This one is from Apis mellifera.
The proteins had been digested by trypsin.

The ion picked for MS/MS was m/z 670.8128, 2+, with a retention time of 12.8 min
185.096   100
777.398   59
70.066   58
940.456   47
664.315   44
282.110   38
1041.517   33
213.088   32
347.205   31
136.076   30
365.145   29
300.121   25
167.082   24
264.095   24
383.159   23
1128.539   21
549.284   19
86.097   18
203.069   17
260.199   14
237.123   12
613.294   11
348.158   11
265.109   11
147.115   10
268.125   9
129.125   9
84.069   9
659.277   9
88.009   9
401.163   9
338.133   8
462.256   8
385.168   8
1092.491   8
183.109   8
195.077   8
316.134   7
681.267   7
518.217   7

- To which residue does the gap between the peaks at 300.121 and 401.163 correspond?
  Taking the difference yields 101.042, in agreement with threonine (T), residue mass 101.048.

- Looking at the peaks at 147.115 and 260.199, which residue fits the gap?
  Observed 113.084, residue mass 113.084, matched to leucine or isoleucine (L/I).

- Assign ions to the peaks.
  * 185.096 = a2
* 777.398 = y7
* 70.066 = imm(P)
* 940.456 = y8
* 664.315 = y6
* 282.110 = b3-18
* 1041.517 = y9
* 213.088 = b2
* 136.076 = imm(Y)
* 300.121 = b3
* 383.159 = b4-18
* 1128.539 = y10
* 549.284 = y5
* 86.097 = imm(L/I)
* 203.069 = int DS
* 260.199 = y2
* 613.294 = y11^2
* 147.115 = y1
* 401.163 = b4
* 462.256 = y4
* 195.077 = b2-18

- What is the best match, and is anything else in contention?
  DPSTYLDSDSLK (very strong, 99%)

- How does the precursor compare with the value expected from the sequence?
  The computed m/z is 670.8144; the error is therefore -2.5 ppm.

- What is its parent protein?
  Enolase (LOC552678, A0A7M7SRI2), residues 268 to 279.

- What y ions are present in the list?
  y1, y2, y4, y5, y6, y7, y8, y9, y10 and y11.